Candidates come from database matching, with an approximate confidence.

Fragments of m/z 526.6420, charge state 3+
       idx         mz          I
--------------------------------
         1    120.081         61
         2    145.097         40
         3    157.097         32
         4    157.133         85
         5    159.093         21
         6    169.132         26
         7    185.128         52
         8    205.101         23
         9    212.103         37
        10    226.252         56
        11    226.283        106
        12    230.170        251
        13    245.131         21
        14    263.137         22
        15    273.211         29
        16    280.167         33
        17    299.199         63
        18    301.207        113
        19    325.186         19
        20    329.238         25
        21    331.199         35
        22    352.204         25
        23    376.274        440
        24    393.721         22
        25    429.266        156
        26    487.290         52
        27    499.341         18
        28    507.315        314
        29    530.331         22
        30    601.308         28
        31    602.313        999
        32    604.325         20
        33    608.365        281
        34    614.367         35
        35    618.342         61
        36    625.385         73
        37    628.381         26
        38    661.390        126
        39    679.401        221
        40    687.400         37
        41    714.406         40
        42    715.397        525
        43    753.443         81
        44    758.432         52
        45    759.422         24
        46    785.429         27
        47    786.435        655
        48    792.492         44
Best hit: [+229.1629]-AWDIAIATMK[+229.1629]
Probability correct: 99%
Modifications: a TMT 6/10/11-plex tag on the N-terminus and a TMT 6/10/11-plex tag on K10; Mass error: -0.7 ppm; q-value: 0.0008; Protein match: Peptidyl-prolyl cis-trans isomerase FKBP4 (FKBP4, Q02790); Protein positions: 89-98; Measured neutral mass: 1576.904 Da; Order taken from the database: none
Peak labels: 157.133 (internal IA-28), 159.093 (Imm-W), 185.128 (internal IA), 230.170 (intact tag), 273.211 (a1), 301.207 (b1), 331.199 (y4-18^2), 376.274 (y1), 487.290 (b2), 507.315 (y2), 602.313 (b3), 608.365 (y3), 661.390 (y4-18), 679.401 (y4), 687.400 (a4), 715.397 (b4), 786.435 (b5), 792.492 (y5)

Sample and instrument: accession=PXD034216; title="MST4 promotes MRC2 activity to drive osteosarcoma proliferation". Organism of origin: Homo sapiens. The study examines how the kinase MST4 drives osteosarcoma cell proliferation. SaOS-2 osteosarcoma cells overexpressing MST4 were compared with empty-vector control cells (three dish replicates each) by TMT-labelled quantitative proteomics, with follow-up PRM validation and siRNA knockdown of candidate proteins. Conditions of this sample: strain: SaOS-2; material: osteosarcoma cells; tmt mix: MST4 overexpression and empty vector control, three replicates each. Protease: trypsin. Fragmentation was carried out by HCD, with Orbitrap Fusion as the instrument.